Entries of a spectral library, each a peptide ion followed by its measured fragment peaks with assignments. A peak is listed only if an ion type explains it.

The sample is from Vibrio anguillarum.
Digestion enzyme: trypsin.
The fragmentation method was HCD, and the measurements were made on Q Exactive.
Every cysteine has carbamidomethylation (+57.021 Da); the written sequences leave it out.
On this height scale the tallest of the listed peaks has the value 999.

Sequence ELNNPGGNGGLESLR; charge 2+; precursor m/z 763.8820
155.082 [131] <internal-PG>
175.119 [526] <y1>
201.098 [146] <internal-NN-CO>
212.103 [102] <internal-NP>
215.139 [616] <a2>
225.123 [428] <b2-H2O>
228.134 [77] <internal-LN>
229.093 [396] <internal-NN>
243.134 [227] <b2>
288.203 [91] <y2>
326.147 [149] <internal-NNP>
339.166 [416] <b3-H2O>
357.177 [172] <b3>
358.210 [64] <y3-NH3>
375.235 [326] <y3>
453.210 [70] <b4-H2O>
454.193 [70] <b4-NH3>
504.277 [151] <y4>
519.770 [89] <y11-H2O 2+>
520.264 [126] <y11-NH3 2+>
528.776 [867] <y11 2+>
608.268 [76] <b6-NH3>
674.383 [96] <y6>
731.405 [300] <y7>
845.448 [152] <y8>
902.469 [230] <y9>
959.492 [325] <y10>
1039.522 [76] <y11-NH3>
1056.544 [999] <y11>
1170.583 [83] <y12>
Probability: 0.99

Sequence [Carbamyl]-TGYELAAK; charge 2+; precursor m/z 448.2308
74.061 [999] <immonium T>
84.045 [82] <immonium E-H2O>
84.081 [81] <immonium K-NH3>
86.097 [115] <immonium L/I>
102.055 [52] <immonium E>
117.066 [104] <a1>
129.102 [152] <y1-H2O>
130.086 [86] <y1-NH3>
136.076 [620] <immonium Y>
143.082 [17] <internal-AA>
145.061 [206] <b1>
147.113 [170] <y1>
184.072 [57] <b2-H2O>
185.129 [20] <internal-LA>
193.097 [106] <internal-GY-CO>
200.139 [40] <y2-H2O>
215.139 [16] <internal-EL-CO>
218.150 [172] <y2>
221.092 [69] <internal-GY>
243.134 [20] <internal-EL>
256.166 [12] <internal-LAA>
265.118 [27] <internal-YE-CO>
289.187 [133] <y3>
293.113 [59] <internal-YE>
296.161 [14] <internal-ELA-H2O>
314.171 [20] <internal-ELA>
347.692 [21] <y6 2+>
350.134 [66] <internal-GYE>
402.271 [111] <y4>
406.197 [18] <internal-YEL>
463.219 [12] <internal-GYEL>
513.302 [24] <y5-H2O>
531.314 [76] <y5>
694.376 [25] <y6>
751.397 [37] <y7>
Probability: 0.90

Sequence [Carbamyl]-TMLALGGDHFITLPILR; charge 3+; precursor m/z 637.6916
145.061 [93] <b1>
157.134 [206] <internal-LA-CO>
158.093 [86] <y1-NH3>
175.119 [495] <y1>
183.149 [328] <internal-LP-CO>
185.128 [105] <internal-LA>
187.144 [175] <internal-IT-CO>
211.144 [101] <internal-LP>
215.139 [186] <internal-IT>
217.137 [62] <internal-ML-CO>
245.131 [92] <internal-ML>
258.091 [999] <b2-H2O>
261.158 [68] <internal-FI>
276.101 [235] <b2>
288.204 [69] <y2>
310.114 [75] <internal-GDH>
361.190 [73] <a3>
389.186 [436] <b3>
460.221 [84] <b4>
498.341 [354] <y4>
669.881 [63] <y12 2+>
712.472 [412] <y6>
726.423 [76] <y13 2+>
726.923 [93] <y13 2+ isotope>
761.945 [128] <y14 2+>
825.557 [310] <y7>
972.622 [86] <y8>
Probability: 0.90